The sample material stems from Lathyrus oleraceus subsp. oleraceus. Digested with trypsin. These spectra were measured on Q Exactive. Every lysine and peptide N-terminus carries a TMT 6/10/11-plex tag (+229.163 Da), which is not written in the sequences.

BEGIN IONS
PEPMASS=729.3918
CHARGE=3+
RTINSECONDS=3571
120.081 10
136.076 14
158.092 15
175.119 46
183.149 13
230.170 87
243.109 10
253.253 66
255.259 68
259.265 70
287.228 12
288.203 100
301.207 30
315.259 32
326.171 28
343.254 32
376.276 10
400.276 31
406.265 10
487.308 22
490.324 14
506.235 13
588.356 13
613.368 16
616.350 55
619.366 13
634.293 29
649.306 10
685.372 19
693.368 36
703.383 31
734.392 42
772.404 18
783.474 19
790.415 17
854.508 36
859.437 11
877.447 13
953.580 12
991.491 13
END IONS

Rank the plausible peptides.
AVSESSSNNQVAGLPIDLR - high

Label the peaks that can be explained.
175.12 is y1 | 288.20 is y2 | 613.37 is y5 | 783.47 is y7 | 854.51 is y8 | 953.58 is y9 | 301.21 is b1 | 400.28 is b2 | 487.31 is b3 | 616.35 is b4 | 703.38 is b5 | 790.42 is b6 | 877.45 is b7 | 991.49 is b8 | 158.09 is y1-NH3 | 685.37 is b5-H2O | 772.40 is b6-H2O | 859.44 is b7-H2O | 588.36 is a4 | 243.11 is internal-NQ | 326.17 is internal-PID | 230.17 is cleaved tag

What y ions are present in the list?
y1, y2, y5, y7, y8 and y9.

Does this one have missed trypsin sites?
No, none.